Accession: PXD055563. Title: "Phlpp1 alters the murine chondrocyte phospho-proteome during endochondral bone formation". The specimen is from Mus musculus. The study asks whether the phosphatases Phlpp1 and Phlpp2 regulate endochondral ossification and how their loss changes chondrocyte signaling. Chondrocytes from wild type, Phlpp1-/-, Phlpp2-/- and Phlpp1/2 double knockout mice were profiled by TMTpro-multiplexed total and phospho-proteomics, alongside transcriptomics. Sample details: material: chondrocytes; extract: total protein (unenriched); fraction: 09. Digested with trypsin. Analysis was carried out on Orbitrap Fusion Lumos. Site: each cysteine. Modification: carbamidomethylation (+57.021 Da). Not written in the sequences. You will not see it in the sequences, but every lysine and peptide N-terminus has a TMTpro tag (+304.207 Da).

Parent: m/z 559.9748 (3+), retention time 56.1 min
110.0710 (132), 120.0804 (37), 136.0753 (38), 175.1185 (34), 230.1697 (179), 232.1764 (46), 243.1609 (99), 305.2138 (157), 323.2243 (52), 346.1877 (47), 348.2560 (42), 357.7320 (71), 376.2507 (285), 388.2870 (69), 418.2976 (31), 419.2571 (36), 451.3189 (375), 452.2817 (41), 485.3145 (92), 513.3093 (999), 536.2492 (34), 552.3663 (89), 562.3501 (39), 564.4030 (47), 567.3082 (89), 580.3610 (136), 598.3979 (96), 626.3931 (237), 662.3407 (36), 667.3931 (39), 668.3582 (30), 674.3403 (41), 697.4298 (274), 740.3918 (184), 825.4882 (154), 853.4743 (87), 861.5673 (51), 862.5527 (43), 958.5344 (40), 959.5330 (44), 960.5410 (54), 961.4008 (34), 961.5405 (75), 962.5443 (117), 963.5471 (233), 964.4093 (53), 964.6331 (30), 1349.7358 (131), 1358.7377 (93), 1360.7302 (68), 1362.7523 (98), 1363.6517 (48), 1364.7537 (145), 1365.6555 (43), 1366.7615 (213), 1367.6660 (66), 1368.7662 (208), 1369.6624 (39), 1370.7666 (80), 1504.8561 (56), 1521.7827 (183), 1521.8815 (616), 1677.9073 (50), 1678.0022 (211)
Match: DRDPEFYK
Confidence in the match: highly likely, 85%
Mods: only the fixed ones | Elemental formula: C64[13C]14H118N14[15N]4O22 | Error: +0.4 ppm | Share of listed intensity explained: 10% | Bonds covered: 2 of 7 | Source protein: Nucleolar complex protein 2 homolog (Noc2l, Q9WV70) | Protein's organism: Mus musculus | Stretches of unproven order: D1-D3, P4-Y7
Peak annotations: imm. F = 120.08; imm. Y = 136.08; whole tag = 305.21; b3++ = 346.19; y1+ = 451.32; b3-NH3+ = 674.34; precursor+ = 1677.91
Likely co-fragmented peptide: AHIAQLCEK, 3+, precursor 559.99. Ions: b2+ = 513.31; y2+ = 580.36; b3+ = 626.39; b4+ = 697.43; y3+ = 740.39; b5+ = 825.49; y4+ = 853.47